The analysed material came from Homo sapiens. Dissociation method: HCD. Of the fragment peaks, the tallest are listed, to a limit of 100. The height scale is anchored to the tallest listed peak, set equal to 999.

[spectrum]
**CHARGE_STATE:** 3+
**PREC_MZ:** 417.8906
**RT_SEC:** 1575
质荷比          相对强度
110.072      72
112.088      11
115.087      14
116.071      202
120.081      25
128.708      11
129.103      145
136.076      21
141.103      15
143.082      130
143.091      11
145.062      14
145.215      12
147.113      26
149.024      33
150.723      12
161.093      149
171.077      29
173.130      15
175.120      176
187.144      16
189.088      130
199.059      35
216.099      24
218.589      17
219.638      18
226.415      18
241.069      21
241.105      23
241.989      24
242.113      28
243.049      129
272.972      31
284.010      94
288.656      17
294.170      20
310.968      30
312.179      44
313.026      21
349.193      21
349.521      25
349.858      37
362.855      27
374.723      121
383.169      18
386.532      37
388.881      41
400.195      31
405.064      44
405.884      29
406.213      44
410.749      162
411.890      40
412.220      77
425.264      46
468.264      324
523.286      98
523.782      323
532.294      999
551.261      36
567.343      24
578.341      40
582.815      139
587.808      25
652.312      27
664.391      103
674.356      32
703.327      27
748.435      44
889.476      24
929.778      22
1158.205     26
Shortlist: {"STQDRPAAIHR": 0.99}
Modified residues: none
Molecular formula: C51H86N20O17
Bond coverage: 9 of 10
Organism: Homo sapiens
Residues whose order the peaks leave open: none
Annotation: 175.120 y1, 312.179 y2, 425.264 y3, 567.343 y5, 664.391 y6, 410.749 y7^2+, 468.264 y8^2+, 532.294 y9^2+, 582.815 y10^2+, 388.881 y10^3+, 189.088 b2, 294.170 y2-18, 523.286 y9-18^2+, 523.782 y9-17^2+, 171.077 b2-18, 161.093 a2, 411.890 precursor-18^3+, 412.220 precursor-17^3+, 115.087 AA-28 internal, 143.082 AA internal, 400.195 QDR internal, 110.072 immonium H, 112.088 immonium R-17